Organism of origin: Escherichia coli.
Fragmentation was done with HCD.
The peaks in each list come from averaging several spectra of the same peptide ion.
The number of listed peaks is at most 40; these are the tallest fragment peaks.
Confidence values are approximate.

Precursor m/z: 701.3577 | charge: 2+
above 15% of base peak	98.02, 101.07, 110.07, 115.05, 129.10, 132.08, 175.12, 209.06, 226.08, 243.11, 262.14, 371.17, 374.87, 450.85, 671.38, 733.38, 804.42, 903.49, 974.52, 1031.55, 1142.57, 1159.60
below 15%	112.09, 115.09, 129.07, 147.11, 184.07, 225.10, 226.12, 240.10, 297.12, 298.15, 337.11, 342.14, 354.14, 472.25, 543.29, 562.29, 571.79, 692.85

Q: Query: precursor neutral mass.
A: Take the m/z, subtract 1.00728, multiply what remains by 2, and you get 1400.701 Da.

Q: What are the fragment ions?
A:
  1031.55 y10
  243.11 b2
  226.08 b2-NH3
  804.42 y7
  903.49 y8
  101.07 immonium Q
  1159.60 y11
  974.52 y9
  733.38 y6
  371.17 b3
  1142.57 y11-NH3
  262.14 y2
  129.07 int(GA)
  225.10 b2-H2O
  354.14 b3-NH3
  692.85 precursor-NH3 2+
  112.09 immonium R-NH3
  571.79 y11-NH3 2+
  472.25 y4-H2O

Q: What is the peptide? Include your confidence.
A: NQQGAVASRIDKD (99%)

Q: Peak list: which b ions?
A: b2 and b3.